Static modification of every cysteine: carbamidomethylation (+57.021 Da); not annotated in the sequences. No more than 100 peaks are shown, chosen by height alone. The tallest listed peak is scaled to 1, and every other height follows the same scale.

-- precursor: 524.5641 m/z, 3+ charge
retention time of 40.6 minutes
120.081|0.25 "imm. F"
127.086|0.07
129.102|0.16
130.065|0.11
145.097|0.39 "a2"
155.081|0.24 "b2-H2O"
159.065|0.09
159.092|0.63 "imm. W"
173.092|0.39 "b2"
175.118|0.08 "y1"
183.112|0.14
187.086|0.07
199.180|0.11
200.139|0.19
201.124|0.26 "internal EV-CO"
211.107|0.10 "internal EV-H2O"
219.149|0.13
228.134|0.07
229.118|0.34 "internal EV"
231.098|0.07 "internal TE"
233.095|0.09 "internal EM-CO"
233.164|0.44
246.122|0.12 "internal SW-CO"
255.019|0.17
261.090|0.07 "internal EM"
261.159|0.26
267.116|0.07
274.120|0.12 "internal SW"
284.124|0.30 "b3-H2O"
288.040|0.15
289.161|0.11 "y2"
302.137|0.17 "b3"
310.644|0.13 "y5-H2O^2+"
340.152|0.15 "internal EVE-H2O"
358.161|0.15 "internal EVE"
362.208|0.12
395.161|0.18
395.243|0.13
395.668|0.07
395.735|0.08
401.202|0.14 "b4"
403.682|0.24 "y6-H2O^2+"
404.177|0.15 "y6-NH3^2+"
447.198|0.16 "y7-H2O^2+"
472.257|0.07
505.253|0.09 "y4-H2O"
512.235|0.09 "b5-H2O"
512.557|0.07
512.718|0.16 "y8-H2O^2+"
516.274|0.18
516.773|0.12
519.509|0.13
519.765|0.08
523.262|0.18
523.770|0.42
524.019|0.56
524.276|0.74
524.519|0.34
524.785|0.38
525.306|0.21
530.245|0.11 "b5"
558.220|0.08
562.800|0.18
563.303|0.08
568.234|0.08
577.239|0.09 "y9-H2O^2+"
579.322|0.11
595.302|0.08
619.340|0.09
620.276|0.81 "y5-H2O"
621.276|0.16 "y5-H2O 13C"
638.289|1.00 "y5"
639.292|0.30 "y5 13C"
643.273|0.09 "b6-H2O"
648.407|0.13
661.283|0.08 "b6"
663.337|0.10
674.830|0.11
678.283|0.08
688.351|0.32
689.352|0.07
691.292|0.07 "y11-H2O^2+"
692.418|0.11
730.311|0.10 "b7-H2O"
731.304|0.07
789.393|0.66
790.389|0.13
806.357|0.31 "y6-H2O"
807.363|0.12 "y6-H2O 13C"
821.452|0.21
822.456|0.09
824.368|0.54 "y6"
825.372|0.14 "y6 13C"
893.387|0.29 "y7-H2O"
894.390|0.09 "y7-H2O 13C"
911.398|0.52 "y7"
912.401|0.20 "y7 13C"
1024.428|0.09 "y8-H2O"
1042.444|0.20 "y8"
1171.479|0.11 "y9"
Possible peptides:
#1 ATEVEMSWDSFNR (prob. 0.99)
Modified residues: none; Formula: C67H98N18O24S; Explained intensity: 54%; From protein: Advillin (AVIL, O75366); Protein's organism: Homo sapiens; Stretches of unproven order: A1-T2, D9-F11

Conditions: Sampled organism(s): Homo sapiens. The proteins underwent trypsin digestion. MS2 fragmentation method: HCD.